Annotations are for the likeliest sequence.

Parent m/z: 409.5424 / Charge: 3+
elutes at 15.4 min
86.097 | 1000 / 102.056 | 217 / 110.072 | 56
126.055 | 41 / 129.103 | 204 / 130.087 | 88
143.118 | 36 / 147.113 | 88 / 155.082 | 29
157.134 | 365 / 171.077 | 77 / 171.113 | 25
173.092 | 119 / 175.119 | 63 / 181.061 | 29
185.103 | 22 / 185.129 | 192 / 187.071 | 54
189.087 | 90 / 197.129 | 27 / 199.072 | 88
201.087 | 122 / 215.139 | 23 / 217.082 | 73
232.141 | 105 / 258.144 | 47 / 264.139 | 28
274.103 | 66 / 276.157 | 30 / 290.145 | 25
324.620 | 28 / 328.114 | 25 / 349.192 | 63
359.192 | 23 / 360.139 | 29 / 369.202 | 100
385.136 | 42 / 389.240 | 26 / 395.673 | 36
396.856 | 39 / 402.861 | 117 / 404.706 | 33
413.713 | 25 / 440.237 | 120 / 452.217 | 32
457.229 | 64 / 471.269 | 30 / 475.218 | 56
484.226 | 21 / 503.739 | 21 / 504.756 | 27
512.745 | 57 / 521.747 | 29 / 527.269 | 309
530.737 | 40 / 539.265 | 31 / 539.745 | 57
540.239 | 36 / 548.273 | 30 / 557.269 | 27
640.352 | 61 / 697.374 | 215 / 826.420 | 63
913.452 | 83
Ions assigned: 86.097: imm. L/I, 102.056: imm. E, 110.072: imm. H, 143.118: internal GL-CO, 157.134: a2, 171.113: internal GL, 173.092: internal AE-CO, 175.119: y1, 185.103: y3^2, 185.129: b2, 187.071: internal EG, 189.087: internal ES-CO, 199.072: internal ES-H2O, 201.087: internal AE, 217.082: internal ES, 232.141: y2, 258.144: internal GLS, 264.139: y5^2, 274.103: internal SEG, 349.192: y7^2, 369.202: y3, 404.706: y8-H2O^2, 413.713: y8^2, 440.237: y4, 457.229: y9^2, 512.745: y10-H2O^2, 521.747: y10^2, 527.269: y5, 557.269: y11^2, 640.352: y6, 697.374: y7, 826.420: y8, 913.452: y9
Possible sequences:
1. LAESEGLSAHGR | 99%
PTMs: none; Elemental formula: C50H83N17O19; Theoretical neutral mass: 1225.6051 Da; Matched intensity: 74%; Bonds covered: 11 of 11; Protein match: Histidinol dehydrogenase (hisD, A1B3F7); Location: 411-422; Taxon: Paracoccus denitrificans; Measured neutral mass: 1225.605 Da; Order not shown by the fragments: none

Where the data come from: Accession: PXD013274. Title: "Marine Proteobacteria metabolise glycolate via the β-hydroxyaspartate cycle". Organism: Paracoccus denitrificans PD1222. Conditions of this sample: strain: PD1222; material: cells; time: mid-exponential phase; extract: SDS lysate, tryptic peptides (SP3). Protease: trypsin. Analysis was carried out on Q Exactive.